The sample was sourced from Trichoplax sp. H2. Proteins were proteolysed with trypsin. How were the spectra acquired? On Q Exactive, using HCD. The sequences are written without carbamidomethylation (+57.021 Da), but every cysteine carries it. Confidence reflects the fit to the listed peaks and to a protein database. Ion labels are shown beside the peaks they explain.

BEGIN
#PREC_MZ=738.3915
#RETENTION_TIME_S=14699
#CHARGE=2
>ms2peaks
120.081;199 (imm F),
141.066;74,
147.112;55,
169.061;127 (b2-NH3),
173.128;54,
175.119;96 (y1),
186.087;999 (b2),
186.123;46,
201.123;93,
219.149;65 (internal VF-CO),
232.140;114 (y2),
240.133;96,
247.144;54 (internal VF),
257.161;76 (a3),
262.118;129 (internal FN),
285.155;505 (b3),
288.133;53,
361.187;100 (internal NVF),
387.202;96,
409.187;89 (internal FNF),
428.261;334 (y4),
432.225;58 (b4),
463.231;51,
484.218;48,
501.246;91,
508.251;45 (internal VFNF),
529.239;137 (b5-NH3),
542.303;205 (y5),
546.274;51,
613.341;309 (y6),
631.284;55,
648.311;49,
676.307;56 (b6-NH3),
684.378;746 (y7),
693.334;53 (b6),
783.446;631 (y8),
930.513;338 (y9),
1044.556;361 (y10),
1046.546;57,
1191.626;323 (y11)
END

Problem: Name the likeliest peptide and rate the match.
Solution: ANVFNFVAANPVGR
Estimated confidence: secure, 99%